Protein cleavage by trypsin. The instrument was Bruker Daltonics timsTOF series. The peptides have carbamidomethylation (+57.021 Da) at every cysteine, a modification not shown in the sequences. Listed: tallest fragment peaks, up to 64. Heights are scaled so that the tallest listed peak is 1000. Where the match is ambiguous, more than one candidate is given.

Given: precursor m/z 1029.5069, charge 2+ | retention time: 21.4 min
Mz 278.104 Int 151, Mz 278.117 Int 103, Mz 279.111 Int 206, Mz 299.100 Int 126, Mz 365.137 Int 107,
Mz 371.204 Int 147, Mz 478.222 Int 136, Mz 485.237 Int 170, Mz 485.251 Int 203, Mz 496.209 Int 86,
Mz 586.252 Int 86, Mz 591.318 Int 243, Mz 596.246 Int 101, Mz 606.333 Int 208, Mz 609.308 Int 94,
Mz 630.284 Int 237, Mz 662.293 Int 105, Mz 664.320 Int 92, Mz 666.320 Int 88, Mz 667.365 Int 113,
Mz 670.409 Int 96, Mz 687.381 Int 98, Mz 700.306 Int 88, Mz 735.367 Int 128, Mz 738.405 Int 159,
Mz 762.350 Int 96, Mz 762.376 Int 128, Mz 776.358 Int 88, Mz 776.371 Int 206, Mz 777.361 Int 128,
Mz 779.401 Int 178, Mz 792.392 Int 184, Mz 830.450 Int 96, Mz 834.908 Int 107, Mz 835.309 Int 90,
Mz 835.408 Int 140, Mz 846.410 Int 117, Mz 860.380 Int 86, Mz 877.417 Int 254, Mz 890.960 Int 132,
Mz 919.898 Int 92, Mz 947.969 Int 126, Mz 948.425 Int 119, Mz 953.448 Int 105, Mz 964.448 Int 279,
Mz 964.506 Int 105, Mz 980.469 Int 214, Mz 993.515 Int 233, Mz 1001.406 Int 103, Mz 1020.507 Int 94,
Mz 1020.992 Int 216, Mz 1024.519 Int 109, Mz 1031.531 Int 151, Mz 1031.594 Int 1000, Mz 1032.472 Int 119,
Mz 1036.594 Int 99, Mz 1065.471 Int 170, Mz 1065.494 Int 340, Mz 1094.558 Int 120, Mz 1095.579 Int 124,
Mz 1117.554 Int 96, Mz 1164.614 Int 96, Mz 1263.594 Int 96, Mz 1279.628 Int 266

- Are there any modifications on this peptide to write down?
  Modifications to report: none.

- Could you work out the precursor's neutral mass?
  The calculation (m/z − 1.00728) × 2 returns 2056.999 Da.

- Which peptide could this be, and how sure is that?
  YNLSSTLTLTSTQYNSHK 0.99

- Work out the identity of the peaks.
  278.117 b2, 371.204 y3, 478.222 b4, 485.251 y4, 666.320 b6, 762.376 b7-NH3, 776.371 y6, 779.401 b7, 860.380 y7-NH3, 877.417 y7, 890.960 y16 2+, 947.969 y17 2+, 964.448 y8, 993.515 b9, 1020.507 parent-H2O 2+, 1020.992 parent-NH3 2+, 1065.494 y9, 1094.558 b10, 1279.628 y11

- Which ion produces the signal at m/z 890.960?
  The ion y16 2+ gives the peak at m/z 890.960; it corresponds to the last 16 residues (LSSTLTLTSTQYNSHK), charge 2+.

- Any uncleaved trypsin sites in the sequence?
  No.

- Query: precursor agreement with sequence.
  Computed m/z 1029.5106, giving -3.5 ppm error.